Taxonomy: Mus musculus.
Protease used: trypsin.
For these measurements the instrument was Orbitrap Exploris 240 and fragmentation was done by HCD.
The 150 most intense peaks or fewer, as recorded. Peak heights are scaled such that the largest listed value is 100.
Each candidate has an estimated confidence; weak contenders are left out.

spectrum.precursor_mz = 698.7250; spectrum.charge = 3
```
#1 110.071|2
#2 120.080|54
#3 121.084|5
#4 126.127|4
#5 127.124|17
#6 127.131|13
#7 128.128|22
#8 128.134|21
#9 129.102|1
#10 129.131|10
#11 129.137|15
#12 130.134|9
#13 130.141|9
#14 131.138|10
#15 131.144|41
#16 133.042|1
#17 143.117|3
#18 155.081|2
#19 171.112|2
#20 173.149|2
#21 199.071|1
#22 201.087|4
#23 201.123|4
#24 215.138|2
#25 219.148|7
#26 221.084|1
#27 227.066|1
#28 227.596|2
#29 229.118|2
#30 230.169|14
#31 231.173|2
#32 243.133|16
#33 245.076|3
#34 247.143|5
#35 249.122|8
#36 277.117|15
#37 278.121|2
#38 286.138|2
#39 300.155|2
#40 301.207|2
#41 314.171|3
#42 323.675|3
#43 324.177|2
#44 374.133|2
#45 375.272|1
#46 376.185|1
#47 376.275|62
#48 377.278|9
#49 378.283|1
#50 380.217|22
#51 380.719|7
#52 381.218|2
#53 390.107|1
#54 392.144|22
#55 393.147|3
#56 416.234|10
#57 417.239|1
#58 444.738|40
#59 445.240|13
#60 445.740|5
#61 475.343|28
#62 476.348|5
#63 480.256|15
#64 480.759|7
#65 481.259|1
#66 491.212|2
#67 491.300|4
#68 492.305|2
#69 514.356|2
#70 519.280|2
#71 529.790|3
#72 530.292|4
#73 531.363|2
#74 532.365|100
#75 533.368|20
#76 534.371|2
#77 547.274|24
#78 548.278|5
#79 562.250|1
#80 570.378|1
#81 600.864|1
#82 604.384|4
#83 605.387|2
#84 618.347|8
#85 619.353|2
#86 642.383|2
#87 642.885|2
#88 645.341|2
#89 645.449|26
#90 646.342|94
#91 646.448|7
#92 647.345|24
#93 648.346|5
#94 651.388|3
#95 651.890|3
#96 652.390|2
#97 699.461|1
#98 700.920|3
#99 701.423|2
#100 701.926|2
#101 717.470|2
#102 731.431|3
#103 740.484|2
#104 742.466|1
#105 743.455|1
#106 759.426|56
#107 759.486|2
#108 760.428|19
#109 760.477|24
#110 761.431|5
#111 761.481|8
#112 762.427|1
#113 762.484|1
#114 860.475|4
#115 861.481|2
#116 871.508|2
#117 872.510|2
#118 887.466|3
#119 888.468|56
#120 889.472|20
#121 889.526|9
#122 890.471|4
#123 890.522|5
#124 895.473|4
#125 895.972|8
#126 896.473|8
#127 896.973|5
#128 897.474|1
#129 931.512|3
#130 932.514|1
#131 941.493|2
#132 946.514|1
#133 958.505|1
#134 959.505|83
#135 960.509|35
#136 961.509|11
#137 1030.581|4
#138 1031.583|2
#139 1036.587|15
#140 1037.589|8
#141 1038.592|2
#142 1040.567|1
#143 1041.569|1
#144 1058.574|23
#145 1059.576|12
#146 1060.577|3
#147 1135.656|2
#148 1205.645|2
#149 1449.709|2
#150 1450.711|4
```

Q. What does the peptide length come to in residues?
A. The peptide has 15 residues.

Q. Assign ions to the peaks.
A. 376.275 [y1 +K[TMT6plex]], 475.343 [y2 +V], 532.365 [y3 +G], 645.449 [y4 +L], 760.477 [y5 +D], 889.526 [y6 +E], 1036.587 [y7 +F], 1135.656 [y8 +V], 301.207 [b1 +[TMT6plex]-A], 416.234 [b2 +D], 547.274 [b3 +M], 646.342 [b4 +V], 759.426 [b5 +I], 888.468 [b6 +E], 959.505 [b7 +A], 1058.574 [b8 +V], 1205.645 [b9 +F], 1449.709 [b11 +ED], 514.356 [y3-18], 742.466 [y5-18], 743.455 [y5-17], 871.508 [y6-18], 941.493 [b7-18], 1040.567 [b8-18], 519.280 [a3], 618.347 [a4], 731.431 [a5], 860.475 [a6], 931.512 [a7], 1030.581 [a8], 143.117 [int. AV-28], 171.112 [int. AV], 201.087 [int. EA], 201.123 [int. DL-28], 215.138 [int. IE-28], 219.148 [int. VF-28], 227.066 [int. ED-18], 229.118 [int. DL], 243.133 [int. IE], 245.076 [int. ED], 247.143 [int. VF], 249.122 [int. FE-28], 277.117 [int. FE], 286.138 [int. DLG], 300.155 [int. EAV], 314.171 [int. IEA], 374.133 [int. FED-18], 376.185 [int. VFE], 392.144 [int. FED], 491.212 [int. VFED], 120.080 [immonium F], 230.169 [tag ion], 126.127 [reporter ion], 127.124 [reporter ion], 127.131 [reporter ion], 128.128 [reporter ion], 128.134 [reporter ion], 129.131 [reporter ion], 129.137 [reporter ion], 130.134 [reporter ion], 130.141 [reporter ion], 131.138 [reporter ion], 131.144 [reporter ion], 121.084 [immonium F 13C], 231.173 [tag ion 13C], 278.121 [int. FE 13C], 377.278 [y1 13C], 378.283 [y1 13C2], 393.147 [int. FED 13C], 417.239 [b2 13C], 476.348 [y2 13C], 533.368 [y3 13C], 534.371 [y3 13C2], 548.278 [b3 13C], 619.353 [a4 13C], 646.448 [y4 13C], 647.345 [b4 13C], 648.346 [b4 13C2], 760.428 [b5 13C], 761.431 [b5 13C2], 761.481 [y5 13C], 762.484 [y5 13C2], 861.481 [a6 13C], 872.510 [y6-18 13C], 889.472 [b6 13C], 890.471 [b6 13C2], 890.522 [y6 13C], 932.514 [a7 13C], 960.509 [b7 13C], 961.509 [b7 13C2], 1031.583 [a8 13C], 1037.589 [y7 13C], 1038.592 [y7 13C2], 1041.569 [b8-18 13C], 1059.576 [b8 13C], 1060.577 [b8 13C2], 1450.711 [b11 13C]

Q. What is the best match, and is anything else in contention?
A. [TMT6plex]-ADMVIEAVFEDLGVK[TMT6plex] (99%)

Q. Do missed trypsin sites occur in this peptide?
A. No site was missed.